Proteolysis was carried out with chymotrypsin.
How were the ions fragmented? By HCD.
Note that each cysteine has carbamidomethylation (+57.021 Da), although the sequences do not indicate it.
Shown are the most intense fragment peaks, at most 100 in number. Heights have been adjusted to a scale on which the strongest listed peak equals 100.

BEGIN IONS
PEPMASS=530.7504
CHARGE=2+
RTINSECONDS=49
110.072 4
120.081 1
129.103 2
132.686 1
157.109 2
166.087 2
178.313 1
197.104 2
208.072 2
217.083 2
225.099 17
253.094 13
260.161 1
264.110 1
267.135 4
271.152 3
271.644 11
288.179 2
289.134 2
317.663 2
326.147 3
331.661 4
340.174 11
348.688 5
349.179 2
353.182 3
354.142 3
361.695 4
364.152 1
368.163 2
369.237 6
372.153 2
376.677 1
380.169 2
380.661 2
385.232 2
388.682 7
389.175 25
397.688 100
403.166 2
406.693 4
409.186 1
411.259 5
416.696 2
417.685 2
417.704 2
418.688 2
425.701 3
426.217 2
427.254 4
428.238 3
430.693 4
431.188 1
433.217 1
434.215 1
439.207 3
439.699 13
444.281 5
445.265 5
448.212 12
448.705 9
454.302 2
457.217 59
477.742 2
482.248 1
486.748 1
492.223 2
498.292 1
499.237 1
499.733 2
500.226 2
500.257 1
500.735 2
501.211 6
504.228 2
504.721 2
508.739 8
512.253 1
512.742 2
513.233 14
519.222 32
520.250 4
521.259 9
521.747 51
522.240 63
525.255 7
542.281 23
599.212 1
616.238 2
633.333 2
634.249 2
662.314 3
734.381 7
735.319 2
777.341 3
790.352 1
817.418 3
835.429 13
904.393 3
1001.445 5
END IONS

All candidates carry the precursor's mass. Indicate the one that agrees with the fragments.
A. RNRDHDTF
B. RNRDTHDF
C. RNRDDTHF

(A)

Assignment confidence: very strong, 99%
Peaks accounted for: 110.072 is imm. H; 120.081 is imm. F; 166.087 is y(1); 217.083 is internal DT; 225.099 is internal DH-CO; 253.094 is internal DH; 267.135 is y(2); 271.152 is b(2); 271.644 is b(4)(2+); 331.661 is b(5)-NH3(2+); 340.174 is b(5)(2+); 354.142 is internal HDT; 364.152 is y(3)-H2O; 388.682 is b(6)-H2O(2+); 389.175 is b(6)-NH3(2+); 397.688 is b(6)(2+); 427.254 is b(3); 439.207 is b(7)-H2O(2+); 439.699 is b(7)-NH3(2+); 448.212 is b(7)(2+); 501.211 is y(4)-H2O; 519.222 is y(4); 521.747 is parent-H2O(2+); 522.240 is parent-NH3(2+); 525.255 is b(4)-NH3; 542.281 is b(4); 616.238 is y(5)-H2O; 634.249 is y(5); 662.314 is b(5)-NH3; 777.341 is b(6)-NH3; 790.352 is y(6); 904.393 is y(7)